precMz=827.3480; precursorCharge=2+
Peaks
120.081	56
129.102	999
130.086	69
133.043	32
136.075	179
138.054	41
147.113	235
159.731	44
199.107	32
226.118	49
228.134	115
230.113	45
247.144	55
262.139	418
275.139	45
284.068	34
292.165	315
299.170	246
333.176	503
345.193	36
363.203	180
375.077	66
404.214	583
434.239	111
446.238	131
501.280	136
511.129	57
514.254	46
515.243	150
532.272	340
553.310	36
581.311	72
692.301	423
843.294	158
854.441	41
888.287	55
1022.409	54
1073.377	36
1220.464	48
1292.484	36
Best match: YKAAFTEC[+47.9847]C[+57.0215]QAADK (prob. 90%)
Calculated monoisotopic mass: 1652.6811 Da
Intensity explained: 81%
Bond coverage: 11 of 13
Source protein: Albumin (ALB, P02768)
Organism: Homo sapiens
Precursor neutral mass: 1652.681 Da
Order not shown by the fragments: Y1-K2, T6-E7
Interpreted peaks: {"F immonium": 120.081, "y1-18": 129.102, "y1-17": 130.086, "C(cam) immonium": 133.043, "Y immonium": 136.075, "y1": 147.113, "y2": 262.139, "b2-17": 275.139, "b2": 292.165, "y3": 333.176, "b3-18": 345.193, "b3": 363.203, "y4": 404.214, "b4": 434.239, "int(C[+47.9847]C[+57.0215]QA)": 511.129, "y5-18": 514.254, "y5-17": 515.243, "y5": 532.272, "a5": 553.310, "b5": 581.311, "y6": 692.301, "y7": 843.294, "y9": 1073.377, "y10": 1220.464}

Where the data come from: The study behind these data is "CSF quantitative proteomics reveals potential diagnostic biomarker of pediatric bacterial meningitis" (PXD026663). Sample: Homo sapiens. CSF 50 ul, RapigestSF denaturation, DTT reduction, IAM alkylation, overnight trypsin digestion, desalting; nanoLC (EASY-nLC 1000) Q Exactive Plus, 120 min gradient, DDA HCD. Sample conditions: material: cerebrospinal fluid. Digested with trypsin. Fragments with a clear isotope pattern were recalculated as singly charged ions.